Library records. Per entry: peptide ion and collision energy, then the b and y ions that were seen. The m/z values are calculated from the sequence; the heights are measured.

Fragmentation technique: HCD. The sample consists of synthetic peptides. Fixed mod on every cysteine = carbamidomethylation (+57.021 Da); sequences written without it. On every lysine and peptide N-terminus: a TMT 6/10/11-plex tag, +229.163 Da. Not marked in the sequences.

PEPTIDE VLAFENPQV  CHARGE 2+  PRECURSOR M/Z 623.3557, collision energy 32
246.145 6% <y2>
329.239 15% <b1>
343.198 63% <y3>
442.323 17% <b2>
457.241 4% <y4>
513.360 42% <b3>
660.428 35% <b4>
789.471 62% <b5>
903.514 100% <b6>

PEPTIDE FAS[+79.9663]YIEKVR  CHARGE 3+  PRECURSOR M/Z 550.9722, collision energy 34
175.119 84% <y1>
274.187 8% <y2>
316.226 64% <y3^2>
377.239 18% <b1>
380.748 44% <y4^2>
437.290 20% <y5^2>
448.276 16% <b2>
518.821 100% <y6^2>
738.899 8% <b8^2>
760.488 8% <y4>

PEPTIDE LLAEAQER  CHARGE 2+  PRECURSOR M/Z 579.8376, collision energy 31
175.119 86% <y1>
304.162 5% <y2>
343.254 67% <b1>
432.220 2% <y3>
456.338 34% <b2>
503.257 68% <y4>
527.375 29% <b3>
632.300 13% <y5>
656.418 100% <b4>
703.337 38% <y6>
727.455 39% <b5>
816.421 68% <y7>
855.514 36% <b6>
984.556 41% <b7>

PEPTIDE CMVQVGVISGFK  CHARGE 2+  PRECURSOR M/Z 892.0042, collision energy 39
376.276 100% <y1>
390.201 52% <b1>
521.241 52% <b2>
523.344 10% <y2>
580.366 24% <y3>
620.310 39% <b3>
667.398 37% <y4>
748.368 49% <b4>
780.482 23% <y5>
847.437 16% <b5>
879.550 6% <y6>
904.458 22% <b6>
936.572 23% <y7>
1003.527 12% <b7>
1035.640 7% <y8>
1116.611 6% <b8>
1163.699 6% <y9>

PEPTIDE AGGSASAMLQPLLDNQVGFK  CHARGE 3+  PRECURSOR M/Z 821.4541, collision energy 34
376.276 50% <y1>
415.250 4% <b3>
502.282 5% <b4>
523.344 22% <y2>
573.319 6% <b5>
580.366 100% <y3>
660.351 14% <b6>
679.434 46% <y4>
731.389 100% <b7>
807.493 6% <y5>
862.429 94% <b8>
921.536 24% <y6>
975.513 45% <b9>
1036.562 27% <y7>
1103.572 83% <b10>
1149.646 15% <y8>
1359.783 46% <y10>

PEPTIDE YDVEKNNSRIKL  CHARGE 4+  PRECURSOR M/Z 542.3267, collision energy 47
132.102 4% <y1>
379.776 2% <y4^2>
393.234 24% <b1>
423.292 4% <y5^2>
477.645 4% <y8^3>
480.314 2% <y6^2>
489.360 62% <y2>
508.260 100% <b2>
522.288 4% <b9^3>
537.335 4% <y7^2>
547.318 20% <b5^2>
553.682 8% <y10^3>
592.024 2% <y11^3>
602.444 24% <y3>
604.340 14% <b6^2>
607.329 22% <b3>
661.361 8% <b7^2>
704.877 6% <b8^2>
715.964 2% <y8^2>
736.371 16% <b4>
1073.663 2% <y7>